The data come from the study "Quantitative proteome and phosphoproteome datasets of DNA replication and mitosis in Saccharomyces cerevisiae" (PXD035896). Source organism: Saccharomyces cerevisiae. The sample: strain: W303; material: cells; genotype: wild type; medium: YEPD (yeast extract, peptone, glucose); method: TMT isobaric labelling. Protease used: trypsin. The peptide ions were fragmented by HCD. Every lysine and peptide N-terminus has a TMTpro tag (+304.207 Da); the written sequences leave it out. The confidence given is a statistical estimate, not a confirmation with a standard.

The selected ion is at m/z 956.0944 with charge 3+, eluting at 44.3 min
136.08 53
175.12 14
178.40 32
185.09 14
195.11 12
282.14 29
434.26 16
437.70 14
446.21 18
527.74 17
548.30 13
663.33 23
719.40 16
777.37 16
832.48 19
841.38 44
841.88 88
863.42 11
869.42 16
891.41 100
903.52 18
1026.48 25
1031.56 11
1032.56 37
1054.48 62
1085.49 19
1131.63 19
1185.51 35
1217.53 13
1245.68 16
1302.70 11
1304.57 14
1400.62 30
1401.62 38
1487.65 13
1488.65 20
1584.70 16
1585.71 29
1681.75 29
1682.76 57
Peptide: ENDNNYMPPSPSMSESSMIFER
P(correct): 99%
Formula: C114[13C]7H185N29[15N]2O43S3 | Monoisotopic mass: 2865.2580 Da | Share of listed intensity explained: 76% | Bonds covered: 13 of 21 | Source protein: Protein VHS2 (VHS2, P40463) | Location: 19-40 | Taxon: Saccharomyces cerevisiae
Peak labels: immonium Y = 136.08, y1 = 175.12, PS internal = 185.09, PP internal = 195.11, PPS internal = 282.14, b1 = 434.26, b2 = 548.30, b3 = 663.33, b4 = 777.37, y15^2+ = 841.38, y15^2+ 13C = 841.88, a5 = 863.42, y7 = 869.42, b5 = 891.41, a6 = 1026.48, b6 = 1054.48, y9 = 1085.49, b7 = 1185.51, y12 = 1400.62, y12 13C = 1401.62, y13 = 1487.65, y13 13C = 1488.65, y14 = 1584.70, y14 13C = 1585.71, y15 = 1681.75, y15 13C = 1682.76